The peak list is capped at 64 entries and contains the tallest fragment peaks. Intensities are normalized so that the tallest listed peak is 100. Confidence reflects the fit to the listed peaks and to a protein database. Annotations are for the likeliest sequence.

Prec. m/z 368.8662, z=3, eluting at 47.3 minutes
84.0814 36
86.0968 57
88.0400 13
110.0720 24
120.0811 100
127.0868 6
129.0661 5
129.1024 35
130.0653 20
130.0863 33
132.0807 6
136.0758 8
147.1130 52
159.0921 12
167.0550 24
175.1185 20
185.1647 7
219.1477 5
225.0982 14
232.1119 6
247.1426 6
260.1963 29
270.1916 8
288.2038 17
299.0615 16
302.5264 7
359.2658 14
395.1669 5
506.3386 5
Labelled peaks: y1 at 147.1130, y2 at 260.1963, y3 at 359.2658, y4 at 506.3386, y1-H2O at 129.1024, y1-NH3 at 130.0863, b4-H2O at 395.1669, internal FV-CO at 219.1477, internal SH at 225.0982, internal FV at 247.1426, imm K-NH3 at 84.0814, imm L/I at 86.0968, imm H at 110.0720, imm F at 120.0811, imm W at 159.0921
Rank 1: SSHTWFVLK
ID confidence: 0.99
Modifications: none
Formula: C53H77N13O13
Calculated mass: 1103.5764 Da
Matched intensity: 73%
Bonds covered: 4 of 8
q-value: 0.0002
Precursor neutral mass: 1103.577 Da

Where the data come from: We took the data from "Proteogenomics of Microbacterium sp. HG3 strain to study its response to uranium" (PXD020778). This one is from Microbacterium sp. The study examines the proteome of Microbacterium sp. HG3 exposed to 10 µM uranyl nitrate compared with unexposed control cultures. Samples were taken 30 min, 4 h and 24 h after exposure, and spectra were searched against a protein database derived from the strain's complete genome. The sample: strain: HG3. Proteolysis: trypsin. Instrument = Q Exactive HF.